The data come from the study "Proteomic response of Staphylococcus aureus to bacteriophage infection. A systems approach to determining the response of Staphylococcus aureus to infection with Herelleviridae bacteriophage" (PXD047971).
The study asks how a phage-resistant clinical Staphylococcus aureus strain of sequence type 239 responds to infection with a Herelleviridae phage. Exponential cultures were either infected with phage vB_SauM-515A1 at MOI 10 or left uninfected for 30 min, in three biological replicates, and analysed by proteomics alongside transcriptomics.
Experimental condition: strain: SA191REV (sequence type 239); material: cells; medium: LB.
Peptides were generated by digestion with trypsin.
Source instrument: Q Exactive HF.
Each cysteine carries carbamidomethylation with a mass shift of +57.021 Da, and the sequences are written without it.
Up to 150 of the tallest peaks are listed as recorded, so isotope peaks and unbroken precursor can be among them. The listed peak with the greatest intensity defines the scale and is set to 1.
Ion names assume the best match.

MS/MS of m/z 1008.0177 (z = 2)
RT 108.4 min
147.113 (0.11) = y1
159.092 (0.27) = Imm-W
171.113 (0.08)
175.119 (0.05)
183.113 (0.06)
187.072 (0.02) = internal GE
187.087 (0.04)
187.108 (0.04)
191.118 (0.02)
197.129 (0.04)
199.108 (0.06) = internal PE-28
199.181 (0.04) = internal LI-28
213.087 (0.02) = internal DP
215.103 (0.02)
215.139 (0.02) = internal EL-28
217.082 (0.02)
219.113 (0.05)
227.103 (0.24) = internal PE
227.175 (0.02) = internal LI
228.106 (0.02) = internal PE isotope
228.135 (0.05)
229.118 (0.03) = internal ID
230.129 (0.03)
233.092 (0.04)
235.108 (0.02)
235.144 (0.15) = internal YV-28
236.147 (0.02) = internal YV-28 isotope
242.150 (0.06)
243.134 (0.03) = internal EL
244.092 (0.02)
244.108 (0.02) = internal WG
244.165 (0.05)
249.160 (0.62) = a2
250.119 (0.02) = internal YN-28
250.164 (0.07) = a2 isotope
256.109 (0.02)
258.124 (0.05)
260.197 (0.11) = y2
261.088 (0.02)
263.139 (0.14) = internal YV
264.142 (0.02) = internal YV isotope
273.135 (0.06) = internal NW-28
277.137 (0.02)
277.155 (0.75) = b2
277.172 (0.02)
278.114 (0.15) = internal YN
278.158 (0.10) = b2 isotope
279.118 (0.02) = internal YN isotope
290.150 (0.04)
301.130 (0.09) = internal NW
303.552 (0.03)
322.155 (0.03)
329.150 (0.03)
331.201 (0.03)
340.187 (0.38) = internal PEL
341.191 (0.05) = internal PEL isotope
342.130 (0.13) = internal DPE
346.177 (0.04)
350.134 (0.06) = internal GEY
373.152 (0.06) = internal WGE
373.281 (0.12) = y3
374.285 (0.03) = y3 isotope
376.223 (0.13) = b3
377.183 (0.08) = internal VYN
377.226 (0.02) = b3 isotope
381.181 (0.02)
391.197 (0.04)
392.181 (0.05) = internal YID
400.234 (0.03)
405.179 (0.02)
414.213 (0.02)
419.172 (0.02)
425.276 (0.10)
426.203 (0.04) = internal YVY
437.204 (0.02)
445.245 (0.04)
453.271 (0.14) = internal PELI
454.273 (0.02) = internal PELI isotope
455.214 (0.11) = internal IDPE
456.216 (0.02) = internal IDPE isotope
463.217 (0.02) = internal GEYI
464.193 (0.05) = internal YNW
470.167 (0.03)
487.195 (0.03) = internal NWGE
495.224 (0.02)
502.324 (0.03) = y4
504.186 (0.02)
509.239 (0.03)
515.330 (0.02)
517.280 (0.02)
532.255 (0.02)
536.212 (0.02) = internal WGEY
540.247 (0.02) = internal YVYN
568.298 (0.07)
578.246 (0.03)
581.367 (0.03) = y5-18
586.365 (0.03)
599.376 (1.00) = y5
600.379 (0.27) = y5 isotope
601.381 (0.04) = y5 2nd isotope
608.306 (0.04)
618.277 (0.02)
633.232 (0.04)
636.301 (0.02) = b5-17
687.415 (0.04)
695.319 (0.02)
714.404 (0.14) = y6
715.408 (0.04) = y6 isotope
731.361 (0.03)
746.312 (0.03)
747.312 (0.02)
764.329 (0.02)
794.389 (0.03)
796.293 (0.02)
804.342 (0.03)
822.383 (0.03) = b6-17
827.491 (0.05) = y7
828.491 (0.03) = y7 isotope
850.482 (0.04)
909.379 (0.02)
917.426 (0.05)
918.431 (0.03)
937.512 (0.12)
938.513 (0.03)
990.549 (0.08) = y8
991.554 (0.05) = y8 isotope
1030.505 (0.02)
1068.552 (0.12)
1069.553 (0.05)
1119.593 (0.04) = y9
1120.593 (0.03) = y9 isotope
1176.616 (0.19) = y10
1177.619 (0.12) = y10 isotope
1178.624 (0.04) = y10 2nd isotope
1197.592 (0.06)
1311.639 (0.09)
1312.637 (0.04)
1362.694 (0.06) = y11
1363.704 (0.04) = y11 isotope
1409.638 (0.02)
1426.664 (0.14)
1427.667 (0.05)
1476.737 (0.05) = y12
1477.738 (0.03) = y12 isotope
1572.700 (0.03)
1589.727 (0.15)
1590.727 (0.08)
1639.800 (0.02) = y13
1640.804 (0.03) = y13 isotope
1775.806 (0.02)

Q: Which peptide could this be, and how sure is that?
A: IYVYNWGEYIDPELIK
Match confidence: high
Probable second peptide in the scan: VAAWYDNEMSYTAQLVR, 2+, precursor 1008.98. Ions: b2 (171.11); y1 (175.12); b3 (242.15); y4 (515.33); y5 (586.37); y6 (687.42); y7 (850.48); y8 (937.51); y9 (1068.55); y10 (1197.59); y11 (1311.64); y12 (1426.66); y13 (1589.73); y14 (1775.81)